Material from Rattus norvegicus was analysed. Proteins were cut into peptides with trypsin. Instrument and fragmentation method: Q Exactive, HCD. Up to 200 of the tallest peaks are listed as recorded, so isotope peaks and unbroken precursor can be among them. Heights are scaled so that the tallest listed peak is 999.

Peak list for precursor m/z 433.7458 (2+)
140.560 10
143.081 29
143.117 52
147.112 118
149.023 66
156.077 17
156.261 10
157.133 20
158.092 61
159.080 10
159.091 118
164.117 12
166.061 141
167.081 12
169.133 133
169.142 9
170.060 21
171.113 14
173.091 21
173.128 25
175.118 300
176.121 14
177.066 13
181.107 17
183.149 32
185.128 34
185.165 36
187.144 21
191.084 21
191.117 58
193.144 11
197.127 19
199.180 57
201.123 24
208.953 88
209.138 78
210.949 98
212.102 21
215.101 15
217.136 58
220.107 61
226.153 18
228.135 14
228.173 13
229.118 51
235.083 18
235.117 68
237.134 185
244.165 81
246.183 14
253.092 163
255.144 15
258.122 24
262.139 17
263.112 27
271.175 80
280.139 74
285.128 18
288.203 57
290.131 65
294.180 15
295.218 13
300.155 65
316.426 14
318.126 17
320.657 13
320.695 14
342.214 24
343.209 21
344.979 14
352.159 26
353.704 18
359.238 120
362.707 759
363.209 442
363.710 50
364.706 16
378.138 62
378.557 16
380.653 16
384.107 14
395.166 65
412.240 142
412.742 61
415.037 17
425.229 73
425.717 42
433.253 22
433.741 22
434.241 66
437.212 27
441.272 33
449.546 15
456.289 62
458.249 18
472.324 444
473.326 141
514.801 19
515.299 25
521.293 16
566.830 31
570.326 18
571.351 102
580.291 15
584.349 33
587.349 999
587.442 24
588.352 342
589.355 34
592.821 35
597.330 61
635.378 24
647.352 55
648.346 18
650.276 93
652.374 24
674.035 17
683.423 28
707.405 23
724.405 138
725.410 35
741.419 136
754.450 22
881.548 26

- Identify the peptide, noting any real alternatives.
  [Carbamyl]-VHDLALR, good

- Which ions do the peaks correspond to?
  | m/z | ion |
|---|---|
| 143.081 | b_1 |
| 157.133 | internal-LA-CO |
| 158.092 | y_1-NH3 |
| 175.118 | y_1 |
| 176.121 | y_1 isotope |
| 185.128 | internal-LA |
| 201.123 | internal-DL-CO |
| 229.118 | internal-DL |
| 253.092 | internal-HD |
| 271.175 | y_2-NH3 |
| 280.139 | b_2 |
| 288.203 | y_2 |
| 294.180 | y_5++ |
| 300.155 | internal-DLA |
| 342.214 | y_3-NH3 |
| 353.704 | y_6-H2O++ |
| 359.238 | y_3 |
| 362.707 | y_6++ |
| 363.209 | y_6++ isotope |
| 363.710 | y_6++ 2nd isotope |
| 395.166 | b_3 |
| 425.229 | prec-NH3++ |
| 433.741 | prec++ |
| 437.212 | internal-HDLA |
| 472.324 | y_4 |
| 473.326 | y_4 isotope |
| 570.326 | y_5-NH3 |
| 587.349 | y_5 |
| 588.352 | y_5 isotope |
| 589.355 | y_5 2nd isotope |
| 724.405 | y_6 |
| 725.410 | y_6 isotope |

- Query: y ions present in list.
  y1, y2, y3, y4, y5 and y6.

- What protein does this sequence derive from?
  RNA-binding protein Luc7-like (Luc7l2, B2RYP6), residues 62 to 68.

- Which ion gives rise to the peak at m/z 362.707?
  You are looking at y_6++ at m/z 362.707, which corresponds to the last 6 residues (HDLALR), charge 2+.

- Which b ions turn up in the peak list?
  b1, b2 and b3.